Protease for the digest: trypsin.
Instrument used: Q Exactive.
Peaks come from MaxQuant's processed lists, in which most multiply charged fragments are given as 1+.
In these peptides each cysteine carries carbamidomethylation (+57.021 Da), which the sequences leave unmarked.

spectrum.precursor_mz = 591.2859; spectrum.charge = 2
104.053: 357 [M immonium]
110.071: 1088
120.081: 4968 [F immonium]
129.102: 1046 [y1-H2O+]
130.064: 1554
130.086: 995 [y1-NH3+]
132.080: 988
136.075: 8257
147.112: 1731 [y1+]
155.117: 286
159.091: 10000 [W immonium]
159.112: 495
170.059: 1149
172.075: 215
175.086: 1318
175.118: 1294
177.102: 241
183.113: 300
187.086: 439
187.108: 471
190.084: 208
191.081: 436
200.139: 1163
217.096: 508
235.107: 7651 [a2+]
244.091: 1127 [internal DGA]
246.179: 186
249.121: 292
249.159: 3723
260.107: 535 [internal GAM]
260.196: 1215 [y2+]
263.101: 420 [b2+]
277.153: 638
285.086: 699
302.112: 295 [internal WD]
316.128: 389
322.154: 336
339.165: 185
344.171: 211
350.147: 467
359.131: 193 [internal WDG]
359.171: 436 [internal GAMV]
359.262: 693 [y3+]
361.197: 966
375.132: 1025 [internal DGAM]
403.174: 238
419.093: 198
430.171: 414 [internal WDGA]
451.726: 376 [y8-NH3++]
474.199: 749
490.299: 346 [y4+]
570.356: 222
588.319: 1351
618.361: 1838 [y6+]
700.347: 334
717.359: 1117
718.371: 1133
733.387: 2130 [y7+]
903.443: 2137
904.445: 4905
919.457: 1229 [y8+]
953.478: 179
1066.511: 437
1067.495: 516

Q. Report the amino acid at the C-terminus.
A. It is lysine (K).

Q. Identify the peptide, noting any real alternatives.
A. DFWDGAMVIK - 0.99

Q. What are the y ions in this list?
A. y1, y2, y3, y4, y6, y7 and y8.

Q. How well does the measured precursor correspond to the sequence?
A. Since the calculated m/z is 591.2866, the error works out to -1.2 ppm.